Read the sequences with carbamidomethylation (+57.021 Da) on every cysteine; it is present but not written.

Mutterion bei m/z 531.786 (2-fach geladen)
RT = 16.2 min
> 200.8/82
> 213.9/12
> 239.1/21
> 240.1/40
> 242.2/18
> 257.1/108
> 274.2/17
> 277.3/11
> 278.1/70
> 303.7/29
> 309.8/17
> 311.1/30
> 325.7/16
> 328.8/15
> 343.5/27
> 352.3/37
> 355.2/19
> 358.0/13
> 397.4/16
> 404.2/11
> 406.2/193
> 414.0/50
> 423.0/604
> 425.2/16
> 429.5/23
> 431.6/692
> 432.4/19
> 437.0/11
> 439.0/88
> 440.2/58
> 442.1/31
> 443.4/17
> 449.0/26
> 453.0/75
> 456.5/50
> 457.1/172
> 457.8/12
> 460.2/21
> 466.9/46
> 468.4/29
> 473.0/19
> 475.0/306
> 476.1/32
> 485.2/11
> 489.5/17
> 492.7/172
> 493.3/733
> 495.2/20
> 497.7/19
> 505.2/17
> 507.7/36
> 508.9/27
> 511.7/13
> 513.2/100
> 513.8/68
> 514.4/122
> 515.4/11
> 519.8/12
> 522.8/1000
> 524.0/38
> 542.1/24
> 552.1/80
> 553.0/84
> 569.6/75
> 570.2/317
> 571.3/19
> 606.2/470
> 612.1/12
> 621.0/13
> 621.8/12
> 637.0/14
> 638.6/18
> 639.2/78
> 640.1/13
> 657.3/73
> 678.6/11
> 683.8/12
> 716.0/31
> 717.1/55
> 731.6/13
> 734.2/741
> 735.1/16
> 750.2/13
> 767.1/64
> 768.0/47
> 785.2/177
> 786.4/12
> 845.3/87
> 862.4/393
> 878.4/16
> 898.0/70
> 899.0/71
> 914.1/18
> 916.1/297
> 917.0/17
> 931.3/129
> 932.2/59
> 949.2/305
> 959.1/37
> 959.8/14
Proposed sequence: ISQQLSQMK, 99%
Mods: none
Monoisotopic mass: 1061.5539 Da
Share of listed intensity explained: 66%
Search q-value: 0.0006
Species: Trichococcus patagoniensis
Order not fixed by the main ion series: M8-K9
Peaks accounted for:
m/z 278.1: y2
m/z 406.2: y3
m/z 493.3: y4
m/z 606.2: y5
m/z 303.7: y5^2
m/z 734.2: y6
m/z 862.4: y7
m/z 431.6: y7^2
m/z 949.2: y8
m/z 475.0: y8^2
m/z 200.8: b2
m/z 457.1: b4
m/z 570.2: b5
m/z 657.3: b6
m/z 785.2: b7
m/z 845.3: y7-NH3
m/z 931.3: y8-H2O
m/z 311.1: b3-H2O
m/z 439.0: b4-H2O
m/z 552.1: b5-H2O
m/z 639.2: b6-H2O
m/z 522.8: precursor-H2O^2
m/z 571.3: b5 M+1
m/z 735.1: y6 M+1
m/z 786.4: b7 M+1
m/z 932.2: y8-H2O M+1

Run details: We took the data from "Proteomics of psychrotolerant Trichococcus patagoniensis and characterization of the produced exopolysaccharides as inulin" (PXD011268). Derived from Trichococcus patagoniensis. Enzyme: trypsin. The spectra come from LTQ Orbitrap, and fragmentation was by CID. Fragment tolerance: 0.5 m/z.